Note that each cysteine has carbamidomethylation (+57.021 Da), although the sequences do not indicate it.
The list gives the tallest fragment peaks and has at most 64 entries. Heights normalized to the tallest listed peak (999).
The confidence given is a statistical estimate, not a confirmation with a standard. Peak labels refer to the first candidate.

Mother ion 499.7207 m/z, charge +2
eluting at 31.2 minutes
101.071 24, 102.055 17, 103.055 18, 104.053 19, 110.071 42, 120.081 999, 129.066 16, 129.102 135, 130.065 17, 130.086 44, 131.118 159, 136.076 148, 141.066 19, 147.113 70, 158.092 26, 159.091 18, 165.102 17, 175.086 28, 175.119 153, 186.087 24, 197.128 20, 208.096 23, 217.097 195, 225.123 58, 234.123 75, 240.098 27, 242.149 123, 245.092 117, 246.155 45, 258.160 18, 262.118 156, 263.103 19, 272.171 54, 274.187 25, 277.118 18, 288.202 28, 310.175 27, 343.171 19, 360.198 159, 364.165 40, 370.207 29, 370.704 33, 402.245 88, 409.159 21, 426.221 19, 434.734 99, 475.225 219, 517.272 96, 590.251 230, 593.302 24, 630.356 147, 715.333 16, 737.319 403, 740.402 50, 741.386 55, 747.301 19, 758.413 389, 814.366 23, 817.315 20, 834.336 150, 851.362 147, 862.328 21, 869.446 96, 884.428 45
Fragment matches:
m/z 120.081: immonium F
m/z 158.092: y1-NH3
m/z 175.119: y1
m/z 186.087: internal NA
m/z 234.123: a2
m/z 245.092: b2-NH3
m/z 246.155: y2
m/z 262.118: b2
m/z 263.103: internal FD
m/z 343.171: y3-NH3
m/z 360.198: y3
m/z 475.225: y4
m/z 590.251: y5
m/z 737.319: y6
m/z 834.336: y7-NH3
m/z 851.362: y7
Peptide matches: {"FNFDDNAR": "99%"}
Mods: none
Formula: C43H59N13O15
Precursor mass error: +1.5 ppm
Cleavages seen: 7 of 7
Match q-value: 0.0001
Observed mass: 997.427 Da
Residues whose order the peaks leave open: none

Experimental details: Derived from Actinia fragacea. Sample conditions: material: nematocysts; extract: SDT buffer protein extract, trypsin digest. Digestion of the proteins employed trypsin. Run on Q Exactive HF.